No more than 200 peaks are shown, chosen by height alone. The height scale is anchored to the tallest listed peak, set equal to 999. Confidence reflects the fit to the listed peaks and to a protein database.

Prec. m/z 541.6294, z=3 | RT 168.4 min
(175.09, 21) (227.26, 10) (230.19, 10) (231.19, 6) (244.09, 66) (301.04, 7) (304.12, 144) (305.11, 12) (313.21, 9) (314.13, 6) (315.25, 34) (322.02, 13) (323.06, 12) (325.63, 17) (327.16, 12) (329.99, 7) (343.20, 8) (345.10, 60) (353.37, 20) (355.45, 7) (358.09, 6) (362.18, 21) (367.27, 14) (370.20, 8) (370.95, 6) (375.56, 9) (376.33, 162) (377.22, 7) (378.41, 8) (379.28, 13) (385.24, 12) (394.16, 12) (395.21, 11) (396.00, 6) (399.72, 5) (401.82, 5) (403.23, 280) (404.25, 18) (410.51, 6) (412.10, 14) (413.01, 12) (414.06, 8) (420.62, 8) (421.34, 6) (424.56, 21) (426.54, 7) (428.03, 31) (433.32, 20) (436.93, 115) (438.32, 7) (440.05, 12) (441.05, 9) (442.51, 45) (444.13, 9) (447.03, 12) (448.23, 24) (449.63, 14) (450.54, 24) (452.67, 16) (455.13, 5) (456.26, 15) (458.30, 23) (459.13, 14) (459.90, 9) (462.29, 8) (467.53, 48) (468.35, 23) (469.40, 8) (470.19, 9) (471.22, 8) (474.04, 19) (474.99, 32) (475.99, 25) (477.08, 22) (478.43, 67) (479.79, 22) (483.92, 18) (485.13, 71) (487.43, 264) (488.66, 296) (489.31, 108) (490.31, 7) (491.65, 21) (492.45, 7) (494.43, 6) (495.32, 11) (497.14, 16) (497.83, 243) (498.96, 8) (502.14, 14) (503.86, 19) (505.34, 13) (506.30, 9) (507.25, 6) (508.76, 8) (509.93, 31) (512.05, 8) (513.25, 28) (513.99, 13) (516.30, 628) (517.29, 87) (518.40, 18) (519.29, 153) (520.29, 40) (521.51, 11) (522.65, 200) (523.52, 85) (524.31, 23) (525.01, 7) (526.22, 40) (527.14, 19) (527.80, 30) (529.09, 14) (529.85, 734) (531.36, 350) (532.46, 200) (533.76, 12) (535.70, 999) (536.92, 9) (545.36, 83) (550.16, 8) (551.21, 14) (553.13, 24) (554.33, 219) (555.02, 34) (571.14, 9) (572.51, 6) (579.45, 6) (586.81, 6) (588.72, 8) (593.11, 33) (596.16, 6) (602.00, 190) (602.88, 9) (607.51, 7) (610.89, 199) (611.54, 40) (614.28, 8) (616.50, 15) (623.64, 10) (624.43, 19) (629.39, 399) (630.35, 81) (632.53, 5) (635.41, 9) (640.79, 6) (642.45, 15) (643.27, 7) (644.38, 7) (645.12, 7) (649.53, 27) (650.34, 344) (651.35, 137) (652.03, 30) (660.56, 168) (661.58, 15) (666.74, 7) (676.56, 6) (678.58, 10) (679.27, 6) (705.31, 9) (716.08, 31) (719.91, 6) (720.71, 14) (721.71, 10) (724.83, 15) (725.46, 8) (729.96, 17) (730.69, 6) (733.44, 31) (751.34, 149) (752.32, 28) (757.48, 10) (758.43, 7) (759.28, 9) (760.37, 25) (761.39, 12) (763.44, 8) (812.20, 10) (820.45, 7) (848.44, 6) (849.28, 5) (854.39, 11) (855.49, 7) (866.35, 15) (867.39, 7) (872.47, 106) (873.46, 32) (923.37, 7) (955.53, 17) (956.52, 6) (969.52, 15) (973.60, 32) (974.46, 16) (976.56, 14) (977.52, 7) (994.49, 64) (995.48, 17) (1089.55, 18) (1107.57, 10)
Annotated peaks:
175.09  y(1)
304.12  y(2)
403.23  y(3)
516.30  y(4)
629.39  y(5)
315.25  y(5)++
872.47  y(7)
436.93  y(7)++
973.60  y(8)
487.43  y(8)++
448.23  b(2)
519.29  b(3)
650.34  b(4)
751.34  b(5)
376.33  b(5)++
994.49  b(7)
497.83  b(7)++
554.33  b(8)++
610.89  b(9)++
660.56  b(10)++
733.44  b(5)-H2O
488.66  b(7)-H2O++
545.36  b(8)-H2O++
602.00  b(9)-H2O++
535.70  parent-H2O+++
404.25  y(3) 13C
517.29  y(4) 13C
520.29  b(3) 13C
630.35  y(5) 13C
651.35  b(4) 13C
752.32  b(5) 13C
873.46  y(7) 13C
974.46  y(8) 13C
995.48  b(7) 13C
Top candidate: [TMT6plex]-AFAMTN[Deamidated]QILVER
Confidence in the match: 75%
Not ruled out: [TMT6plex]-AFAMTNQ[Deamidated]ILVER [20%]
Positional isomers that this scan does not fully resolve.
Protein's organism: Rattus norvegicus | Measured neutral mass: 1621.866 Da

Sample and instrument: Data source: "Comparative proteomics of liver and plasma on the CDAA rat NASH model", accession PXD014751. Source organism: Rattus norvegicus. Sample details: strain: Han Wistar (RjHan:WI); time: 12 weeks on diet; diet: CDAA and CSAA animals mixed in one TMT plex. Digestion enzyme: trypsin. MS/MS on Orbitrap Fusion Lumos, fragmentation by CID. Fragments were measured at unit resolution, so match them within 0.5 m/z.